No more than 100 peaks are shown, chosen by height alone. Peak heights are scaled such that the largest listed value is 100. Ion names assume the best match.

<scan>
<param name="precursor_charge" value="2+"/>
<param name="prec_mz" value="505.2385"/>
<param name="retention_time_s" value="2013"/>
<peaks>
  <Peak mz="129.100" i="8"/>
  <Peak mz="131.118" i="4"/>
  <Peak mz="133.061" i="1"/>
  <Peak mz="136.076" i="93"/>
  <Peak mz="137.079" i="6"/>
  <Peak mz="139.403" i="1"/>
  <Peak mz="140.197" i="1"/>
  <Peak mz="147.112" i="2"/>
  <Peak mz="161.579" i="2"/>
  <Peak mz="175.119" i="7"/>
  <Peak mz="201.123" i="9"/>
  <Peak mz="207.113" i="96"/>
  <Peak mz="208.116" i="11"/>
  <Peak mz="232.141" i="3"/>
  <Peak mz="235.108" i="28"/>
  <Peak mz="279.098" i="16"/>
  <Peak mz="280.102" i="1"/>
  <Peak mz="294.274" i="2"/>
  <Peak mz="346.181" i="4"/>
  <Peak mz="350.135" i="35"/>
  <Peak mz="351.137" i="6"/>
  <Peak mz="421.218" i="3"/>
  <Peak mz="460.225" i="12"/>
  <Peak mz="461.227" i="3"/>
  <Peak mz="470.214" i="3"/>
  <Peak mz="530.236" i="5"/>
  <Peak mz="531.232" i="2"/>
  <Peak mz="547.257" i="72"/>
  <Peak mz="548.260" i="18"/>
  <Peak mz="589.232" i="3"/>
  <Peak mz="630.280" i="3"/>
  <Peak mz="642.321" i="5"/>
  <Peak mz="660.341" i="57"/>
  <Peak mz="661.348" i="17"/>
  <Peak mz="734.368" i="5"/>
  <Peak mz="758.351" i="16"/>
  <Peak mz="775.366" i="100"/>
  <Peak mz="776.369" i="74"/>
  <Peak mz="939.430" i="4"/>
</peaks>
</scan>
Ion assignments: 175.119 = y1 +R, 232.141 = y2 +G, 346.181 = y3 +N, 460.225 = y4 +N, 547.257 = y5 +S, 660.341 = y6 +L, 775.366 = y7 +D, 235.108 = b2 +AY, 350.135 = b3 +D, 530.236 = y5-17, 642.321 = y6-18, 758.351 = y7-17, 207.113 = a2, 201.123 = internal LS, 279.098 = internal YD, 136.076 = Imm-Y, 137.079 = Imm-Y M+1, 208.116 = a2 M+1, 280.102 = internal YD M+1, 351.137 = b3 M+1, 461.227 = y4 M+1, 548.260 = y5 M+1, 661.348 = y6 M+1, 776.369 = y7 M+1
What it could be: {"AYDLSNNGR": 0.99}
Molecular formula: C41H64N14O16
Matched intensity: 94%
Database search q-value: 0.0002
Protein's organism: Drosophila melanogaster
Precursor neutral mass: 1008.462 Da
Stretches of unproven order: A1-Y2

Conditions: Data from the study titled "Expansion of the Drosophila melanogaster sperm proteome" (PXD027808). Source species: Drosophila melanogaster. Recorded for this sample: strain: w1118; material: sperm from seminal vesicles; time: 7 days old; medium: cornmeal medium. Proteolytic enzyme: trypsin. Measurements were performed with Q Exactive as the instrument.